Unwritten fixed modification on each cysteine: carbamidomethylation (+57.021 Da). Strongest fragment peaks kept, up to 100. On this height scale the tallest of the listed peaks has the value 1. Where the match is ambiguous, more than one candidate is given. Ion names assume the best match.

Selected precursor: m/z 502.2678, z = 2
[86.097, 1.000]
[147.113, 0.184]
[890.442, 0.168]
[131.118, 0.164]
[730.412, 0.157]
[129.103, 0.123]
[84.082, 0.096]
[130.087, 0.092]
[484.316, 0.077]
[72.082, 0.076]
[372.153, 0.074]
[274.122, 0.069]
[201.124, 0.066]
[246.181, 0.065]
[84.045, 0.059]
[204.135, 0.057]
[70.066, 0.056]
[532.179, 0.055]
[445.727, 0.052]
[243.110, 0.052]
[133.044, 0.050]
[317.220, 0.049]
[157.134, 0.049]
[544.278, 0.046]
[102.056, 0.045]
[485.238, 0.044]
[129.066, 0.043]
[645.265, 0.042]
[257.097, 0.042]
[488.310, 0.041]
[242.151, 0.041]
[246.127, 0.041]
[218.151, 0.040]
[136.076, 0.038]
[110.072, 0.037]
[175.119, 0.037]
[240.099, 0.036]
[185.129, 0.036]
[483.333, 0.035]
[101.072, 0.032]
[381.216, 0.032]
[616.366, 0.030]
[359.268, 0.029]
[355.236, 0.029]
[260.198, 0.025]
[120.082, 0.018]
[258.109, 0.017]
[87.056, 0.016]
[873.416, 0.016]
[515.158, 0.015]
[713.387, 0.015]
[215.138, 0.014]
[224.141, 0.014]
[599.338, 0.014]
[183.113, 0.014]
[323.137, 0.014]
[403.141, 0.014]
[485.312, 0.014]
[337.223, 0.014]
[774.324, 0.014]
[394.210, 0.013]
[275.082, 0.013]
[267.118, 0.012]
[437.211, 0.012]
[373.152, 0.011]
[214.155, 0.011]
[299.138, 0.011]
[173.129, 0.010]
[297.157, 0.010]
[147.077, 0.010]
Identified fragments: imm(V) = 72.082; imm(E-H2O) = 84.045; imm(K-NH3) = 84.082; imm(L/I) = 86.097; imm(N) = 87.056; imm(Q) = 101.072; imm(E) = 102.056; y1-H2O = 129.103; y1-NH3 = 130.087; imm(C(cam)) = 133.044; y1 = 147.113; internal QE-H2O = 240.099; internal NQ = 243.110; a2 = 246.127; y2 = 246.181; internal QE = 258.109; b2 = 274.122; internal CN = 275.082; y3 = 359.268; internal NQE = 372.153; internal CNQ = 403.141; y7-NH3 2+ = 437.211; y7 2+ = 445.727; internal NQEI = 485.238; y4 = 488.310; internal CNQE = 532.179; y5-NH3 = 599.338; y5 = 616.366; b5 = 645.265; y6-NH3 = 713.387; y6 = 730.412; y7-NH3 = 873.416; y7 = 890.442
Candidate peptides:
  ICNQEIVK	0.99
Mods: only the fixed ones; Chemical formula: C42H74N12O14S; Calculated monoisotopic mass: 1002.5168 Da; Precursor error: +4.2 ppm; Backbone bonds with an ion: 7 of 7; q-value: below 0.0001; Source protein: Vesicle transport protein SEC20 (Bnip1, Q6QD59); Location: 11-18; Observed mass: 1002.521 Da

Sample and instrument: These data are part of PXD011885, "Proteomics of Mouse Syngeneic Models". Taxon: Mus musculus. Experimental condition: strain: EL4; tumor type: T cell lymphoma; extract: membrane-enriched fraction. Proteolytic enzyme: trypsin. Spectra were acquired by HCD fragmentation; the instrument was Q Exactive.